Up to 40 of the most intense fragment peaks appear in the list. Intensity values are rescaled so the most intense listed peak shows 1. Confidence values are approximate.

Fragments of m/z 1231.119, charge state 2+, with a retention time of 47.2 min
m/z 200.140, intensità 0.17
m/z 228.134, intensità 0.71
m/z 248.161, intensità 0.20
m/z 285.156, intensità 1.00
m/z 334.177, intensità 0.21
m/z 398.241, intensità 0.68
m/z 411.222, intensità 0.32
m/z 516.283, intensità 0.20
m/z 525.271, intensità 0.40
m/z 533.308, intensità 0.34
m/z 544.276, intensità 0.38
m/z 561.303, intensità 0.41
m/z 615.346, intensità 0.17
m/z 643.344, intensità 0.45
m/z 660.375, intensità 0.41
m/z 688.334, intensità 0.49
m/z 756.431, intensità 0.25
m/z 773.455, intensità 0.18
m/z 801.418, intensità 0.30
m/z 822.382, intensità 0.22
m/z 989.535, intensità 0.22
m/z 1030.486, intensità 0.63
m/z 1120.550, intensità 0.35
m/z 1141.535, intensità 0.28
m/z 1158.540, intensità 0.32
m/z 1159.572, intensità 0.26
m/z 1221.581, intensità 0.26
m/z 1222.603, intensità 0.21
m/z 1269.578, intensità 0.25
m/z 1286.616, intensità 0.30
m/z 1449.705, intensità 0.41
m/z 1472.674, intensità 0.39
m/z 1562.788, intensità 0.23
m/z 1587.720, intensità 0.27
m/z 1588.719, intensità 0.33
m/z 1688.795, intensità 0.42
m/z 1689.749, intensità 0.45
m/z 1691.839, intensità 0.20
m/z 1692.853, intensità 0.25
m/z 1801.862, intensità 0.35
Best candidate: NLGLYVLTDWQQGGDIYNYTK
ID confidence: 90%
Molecular formula: C113H165N27O35
Calculated mass: 2460.1961 Da
Cleavages seen: 16 of 20
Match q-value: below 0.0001
Protein: TonB-dependent receptor plug (Celly_2141, F0REY7)
Residues: 892-912
Order not shown by the fragments: N1-L2, G13-D15, T20-K21
Assigned peaks:
m/z 200.140, intensità 0.17 <a2>
m/z 228.134, intensità 0.71 <b2>
m/z 248.161, intensità 0.20 <y2>
m/z 285.156, intensità 1.00 <b3>
m/z 334.177, intensità 0.21 <internal GLY>
m/z 398.241, intensità 0.68 <b4>
m/z 411.222, intensità 0.32 <y3>
m/z 516.283, intensità 0.20 <none>
m/z 525.271, intensità 0.40 <y4>
m/z 533.308, intensità 0.34 <a5>
m/z 544.276, intensità 0.38 <b5-NH3>
m/z 561.303, intensità 0.41 <b5>
m/z 615.346, intensità 0.17 <none>
m/z 643.344, intensità 0.45 <b6-NH3>
m/z 660.375, intensità 0.41 <b6>
m/z 688.334, intensità 0.49 <y5>
m/z 756.431, intensità 0.25 <b7-NH3>
m/z 773.455, intensità 0.18 <b7>
m/z 801.418, intensità 0.30 <y6>
m/z 822.382, intensità 0.22 <none>
m/z 989.535, intensità 0.22 <b9>
m/z 1030.486, intensità 0.63 <y9>
m/z 1120.550, intensità 0.35 <none>
m/z 1141.535, intensità 0.28 <y10-NH3>
m/z 1158.540, intensità 0.32 <y10>
m/z 1159.572, intensità 0.26 <none>
m/z 1221.581, intensità 0.26 <none>
m/z 1222.603, intensità 0.21 <parent-NH3²⁺>
m/z 1269.578, intensità 0.25 <y11-NH3>
m/z 1286.616, intensità 0.30 <y11>
m/z 1449.705, intensità 0.41 <none>
m/z 1472.674, intensità 0.39 <y12>
m/z 1562.788, intensità 0.23 <none>
m/z 1587.720, intensità 0.27 <y13>
m/z 1588.719, intensità 0.33 <y13 13C>
m/z 1688.795, intensità 0.42 <none>
m/z 1689.749, intensità 0.45 <none>
m/z 1691.839, intensità 0.20 <none>
m/z 1692.853, intensità 0.25 <none>
m/z 1801.862, intensità 0.35 <y15>

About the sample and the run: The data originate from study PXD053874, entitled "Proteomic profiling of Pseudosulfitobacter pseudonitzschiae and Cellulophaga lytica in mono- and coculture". Species in the dataset: Cellulophaga lytica and Pseudosulfitobacter pseudonitzschiae. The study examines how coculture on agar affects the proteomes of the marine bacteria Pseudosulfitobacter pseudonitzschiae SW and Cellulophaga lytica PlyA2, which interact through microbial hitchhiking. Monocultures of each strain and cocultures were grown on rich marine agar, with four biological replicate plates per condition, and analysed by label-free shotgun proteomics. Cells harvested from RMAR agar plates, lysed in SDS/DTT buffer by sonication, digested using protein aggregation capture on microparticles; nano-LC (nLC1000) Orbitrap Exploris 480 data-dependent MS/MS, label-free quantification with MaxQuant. The sample: material: cells from agar colonies; medium: RMAR agar (1.2% agar). The digestion used trypsin. Fragmentation was carried out by HCD, with Orbitrap Exploris 480 as the instrument.